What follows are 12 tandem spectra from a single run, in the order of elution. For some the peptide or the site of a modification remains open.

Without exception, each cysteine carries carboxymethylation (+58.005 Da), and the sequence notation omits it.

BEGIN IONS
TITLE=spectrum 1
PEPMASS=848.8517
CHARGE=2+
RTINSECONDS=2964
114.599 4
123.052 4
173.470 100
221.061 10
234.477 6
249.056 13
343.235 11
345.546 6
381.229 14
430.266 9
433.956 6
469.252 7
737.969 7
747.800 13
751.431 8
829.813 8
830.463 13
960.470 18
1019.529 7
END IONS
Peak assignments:
343.235 y3
430.266 y4
960.470 y9
249.056 b2
221.061 a2
Leading candidate: SCGTDSQSENEASPVK
Conf.: fairly confident, 90%
Also possible: n/a

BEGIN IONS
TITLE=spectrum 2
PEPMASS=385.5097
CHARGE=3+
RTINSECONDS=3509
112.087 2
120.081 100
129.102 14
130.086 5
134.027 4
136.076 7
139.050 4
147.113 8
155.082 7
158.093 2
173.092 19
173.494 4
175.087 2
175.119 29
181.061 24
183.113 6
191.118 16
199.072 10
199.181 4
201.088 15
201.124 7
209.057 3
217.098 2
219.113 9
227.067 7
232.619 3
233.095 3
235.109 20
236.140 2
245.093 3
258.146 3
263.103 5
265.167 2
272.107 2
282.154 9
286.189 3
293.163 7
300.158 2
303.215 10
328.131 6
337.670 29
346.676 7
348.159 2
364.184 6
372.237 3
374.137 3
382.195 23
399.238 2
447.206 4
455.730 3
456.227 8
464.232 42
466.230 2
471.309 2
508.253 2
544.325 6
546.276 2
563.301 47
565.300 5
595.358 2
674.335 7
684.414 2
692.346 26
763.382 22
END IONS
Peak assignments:
175.119 y1
303.215 y2
464.232 y3
232.619 y3(2+)
563.301 y4
282.154 y4(2+)
692.346 y5
346.676 y5(2+)
763.382 y6
382.195 y6(2+)
455.730 y7(2+)
158.093 y1-17
286.189 y2-17
447.206 y3-17
546.276 y4-17
674.335 y5-18
337.670 y5-18(2+)
227.067 b2-18
374.137 b3-18
173.092 int AE-28
191.118 int FA-28
201.088 int AE
219.113 int FA
235.109 int DF-28
263.103 int DF
300.158 int AEV
348.159 int FAE
112.087 immonium R-17
120.081 immonium F
Leading candidate: EDFAEVCKR
Conf.: confident, 99%
Also possible: n/a

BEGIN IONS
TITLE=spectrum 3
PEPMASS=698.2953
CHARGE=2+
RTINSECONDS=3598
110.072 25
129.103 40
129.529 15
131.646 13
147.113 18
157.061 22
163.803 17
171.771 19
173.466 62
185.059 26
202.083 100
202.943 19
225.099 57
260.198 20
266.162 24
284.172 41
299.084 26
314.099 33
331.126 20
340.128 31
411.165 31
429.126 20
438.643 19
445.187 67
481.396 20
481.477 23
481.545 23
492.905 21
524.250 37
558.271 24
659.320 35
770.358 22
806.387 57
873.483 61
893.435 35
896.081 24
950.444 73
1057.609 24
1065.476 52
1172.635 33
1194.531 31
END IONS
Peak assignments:
147.113 y1
284.172 y2
445.187 y3
558.271 y4
659.320 y5
806.387 y6
950.444 y8
1065.476 y9
202.083 b2
331.126 b3
129.103 y1-18
266.162 y2-18
185.059 b2-17
314.099 b3-17
429.126 b4-17
299.084 int CH
110.072 immonium H
Leading candidate: SNEDGSFTICHK
Conf.: confident, 99%
Also possible: n/a
Looks chimeric with: SHDAIIDDLNRK, charge 2, m/z 698.86; its peaks: b2 225.099, b3 340.128, b4 411.165, b5 524.250, y7 873.483, y9 1057.609, y10 1172.635

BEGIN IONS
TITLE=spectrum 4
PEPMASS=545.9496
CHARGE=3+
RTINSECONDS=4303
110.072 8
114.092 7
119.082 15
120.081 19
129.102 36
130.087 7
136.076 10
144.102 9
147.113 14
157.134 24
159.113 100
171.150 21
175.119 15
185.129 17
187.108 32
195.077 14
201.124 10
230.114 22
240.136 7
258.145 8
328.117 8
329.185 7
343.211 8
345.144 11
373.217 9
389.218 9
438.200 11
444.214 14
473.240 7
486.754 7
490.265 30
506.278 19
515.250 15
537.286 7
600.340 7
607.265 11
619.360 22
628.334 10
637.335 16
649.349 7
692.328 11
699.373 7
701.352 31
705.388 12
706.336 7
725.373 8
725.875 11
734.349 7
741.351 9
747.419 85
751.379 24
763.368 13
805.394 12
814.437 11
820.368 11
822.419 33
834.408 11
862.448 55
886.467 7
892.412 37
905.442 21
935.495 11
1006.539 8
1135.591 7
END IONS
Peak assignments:
147.113 y1
389.218 y3
490.265 y4
637.335 y5
751.379 y6
822.419 y7
935.495 y8
1006.539 y9
1135.591 y10
725.373 y13(2+)
187.108 b2
258.145 b3
701.352 b7
814.437 b8
129.102 y1-18
130.087 y1-17
473.240 y4-17
734.349 y6-17
805.394 y7-17
240.136 b3-18
159.113 a2
329.185 int KEA
444.214 int ADKE
120.081 immonium F
725.875 y13(2+) 13C
Leading candidate: SVADKEAIANFTNQK
Conf.: confident, 99%
Also possible: n/a

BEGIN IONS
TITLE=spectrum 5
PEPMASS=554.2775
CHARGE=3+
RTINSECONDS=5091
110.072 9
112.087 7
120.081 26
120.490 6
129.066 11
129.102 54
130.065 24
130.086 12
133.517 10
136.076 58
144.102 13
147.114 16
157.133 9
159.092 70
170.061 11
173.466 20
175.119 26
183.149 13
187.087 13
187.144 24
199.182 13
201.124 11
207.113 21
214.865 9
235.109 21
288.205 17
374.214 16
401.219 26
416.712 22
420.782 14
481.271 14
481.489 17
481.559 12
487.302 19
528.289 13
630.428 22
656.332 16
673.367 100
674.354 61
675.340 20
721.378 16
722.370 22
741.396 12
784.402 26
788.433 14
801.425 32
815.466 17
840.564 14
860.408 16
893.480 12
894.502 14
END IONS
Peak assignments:
175.119 y1
374.214 y3
487.302 y4
673.367 y6
801.425 y7
401.219 y7(2+)
860.408 b7
784.402 y7-17
207.113 b4-18(2+)
112.087 immonium R-17
159.092 immonium W
Leading candidate: KNTSGWWQGELQAR
Conf.: fairly confident, 90%
Also possible: n/a

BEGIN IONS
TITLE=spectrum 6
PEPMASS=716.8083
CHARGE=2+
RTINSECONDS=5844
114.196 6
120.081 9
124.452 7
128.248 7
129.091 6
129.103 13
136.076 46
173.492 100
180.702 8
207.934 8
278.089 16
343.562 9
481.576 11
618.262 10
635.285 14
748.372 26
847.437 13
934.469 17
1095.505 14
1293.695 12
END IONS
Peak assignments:
635.285 y5
748.372 y6
847.437 y7
934.469 y8
129.103 y1-18
618.262 y5-17
136.076 immonium Y
Leading candidate: SSYCSVIENMNK
Conf.: fairly confident, 90%
Also possible: n/a

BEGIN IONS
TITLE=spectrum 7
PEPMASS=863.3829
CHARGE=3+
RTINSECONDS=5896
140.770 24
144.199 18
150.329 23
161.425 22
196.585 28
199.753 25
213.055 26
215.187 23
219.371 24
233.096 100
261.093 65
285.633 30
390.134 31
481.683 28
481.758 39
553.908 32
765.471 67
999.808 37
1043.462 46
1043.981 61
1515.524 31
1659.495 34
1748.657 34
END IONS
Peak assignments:
765.471 y7
1043.462 y18(2+)
261.093 b2
390.134 b3
233.096 a2
Leading candidate: CVELDCWDGKGEDQEPIITHGK
Conf.: tentative, 60%
Also possible: another sequence or form (tentative, 40%)

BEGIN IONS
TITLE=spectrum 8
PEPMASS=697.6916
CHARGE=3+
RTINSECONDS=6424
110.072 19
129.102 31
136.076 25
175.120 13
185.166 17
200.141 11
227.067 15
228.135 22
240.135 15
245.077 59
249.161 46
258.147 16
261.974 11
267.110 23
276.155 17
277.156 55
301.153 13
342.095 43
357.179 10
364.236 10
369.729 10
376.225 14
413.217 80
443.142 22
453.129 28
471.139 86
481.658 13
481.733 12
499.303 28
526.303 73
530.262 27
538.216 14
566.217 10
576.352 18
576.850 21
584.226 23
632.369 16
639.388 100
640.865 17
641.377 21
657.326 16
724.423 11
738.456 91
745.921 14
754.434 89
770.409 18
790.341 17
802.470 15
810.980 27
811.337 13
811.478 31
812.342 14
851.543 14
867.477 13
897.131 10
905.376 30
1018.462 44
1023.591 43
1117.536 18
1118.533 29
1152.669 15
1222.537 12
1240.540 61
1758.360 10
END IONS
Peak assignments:
276.155 y2
413.217 y3
526.303 y4
639.388 y5
738.456 y6
369.729 y6(2+)
851.543 y7
1023.591 y9
576.352 y10(2+)
640.865 y11(2+)
754.434 y13(2+)
810.980 y14(2+)
227.067 b2
342.095 b3
471.139 b4
584.226 b5
1240.540 b11
129.102 y1-18
258.147 y2-18
745.921 y13-17(2+)
802.470 y14-17(2+)
453.129 b4-18
566.217 b5-18
1222.537 b11-18
443.142 a4
200.141 int LN-28
228.135 int LN
245.077 int DE
267.110 int HE
301.153 int KGD
357.179 int ELN
364.236 int IIH
110.072 immonium H
576.850 y10(2+) 13C
811.478 y14(2+) 13C
Leading candidate: (pyro)-QDDELNLEKGDIVIIHEK
Conf.: confident, 99%
Also possible: n/a

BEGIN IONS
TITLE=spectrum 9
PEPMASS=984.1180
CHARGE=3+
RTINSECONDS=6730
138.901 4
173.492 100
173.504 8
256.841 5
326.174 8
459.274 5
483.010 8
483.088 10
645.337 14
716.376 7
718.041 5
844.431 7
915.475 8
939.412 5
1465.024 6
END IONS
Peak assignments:
459.274 y4
645.337 y6
716.376 y7
844.431 y8
915.475 y9
939.412 b9-18
326.174 int DPL
Leading candidate: IAPCPSQDSLYSDPLDSTSAQAGEGVQR
Conf.: tentative, 60%
Also possible: another sequence or form (tentative, 40%)

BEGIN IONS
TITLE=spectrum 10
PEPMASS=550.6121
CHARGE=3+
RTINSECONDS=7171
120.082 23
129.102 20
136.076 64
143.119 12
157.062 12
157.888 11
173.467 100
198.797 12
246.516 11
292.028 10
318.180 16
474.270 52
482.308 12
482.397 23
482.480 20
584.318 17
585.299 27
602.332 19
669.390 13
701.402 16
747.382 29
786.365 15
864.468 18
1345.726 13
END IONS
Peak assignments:
318.180 y3
474.270 y5
602.332 y6
701.402 y7
864.468 y8
129.102 y1-18
585.299 y6-17
584.318 int PICVL
747.382 int PICVLY
136.076 immonium Y
Leading candidate: SDPICVLYVQGVGNK
Conf.: fairly confident, 90%
Also possible: n/a

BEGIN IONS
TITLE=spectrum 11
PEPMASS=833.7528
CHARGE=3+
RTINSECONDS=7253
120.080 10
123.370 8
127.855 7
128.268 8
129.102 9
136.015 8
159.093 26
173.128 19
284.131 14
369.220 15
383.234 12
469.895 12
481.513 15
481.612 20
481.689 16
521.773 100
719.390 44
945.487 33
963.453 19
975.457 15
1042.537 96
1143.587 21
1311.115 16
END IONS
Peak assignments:
719.390 y7
945.487 y9
1042.537 y10
521.773 y10(2+)
1143.587 y11
120.080 immonium F
Leading candidate: LAECVSVAPVTVETPPEPGATAFR
Conf.: tentative, 60%
Also possible: another sequence or form (tentative, 40%)

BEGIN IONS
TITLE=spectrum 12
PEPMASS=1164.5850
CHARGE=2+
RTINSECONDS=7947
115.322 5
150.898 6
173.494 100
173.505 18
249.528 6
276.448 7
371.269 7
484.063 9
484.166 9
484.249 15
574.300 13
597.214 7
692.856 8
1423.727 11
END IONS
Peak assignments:
574.300 y5
1423.727 y13
Leading candidate: AQSFDVASVPPVAEWAVPQSSR
Conf.: tentative, 60%
Also possible: another sequence or form (tentative, 40%)

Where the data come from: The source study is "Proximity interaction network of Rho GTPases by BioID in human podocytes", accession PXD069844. Origin (species): Homo sapiens. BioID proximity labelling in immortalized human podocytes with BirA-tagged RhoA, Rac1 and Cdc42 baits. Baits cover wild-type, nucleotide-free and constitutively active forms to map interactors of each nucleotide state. Conditions of this sample: material: immortalized podocytes, streptavidin pulldown; treatment: BioID bait Rac1; genotype: wild type. Cleavage enzyme: trypsin. MS instrument: Orbitrap Fusion.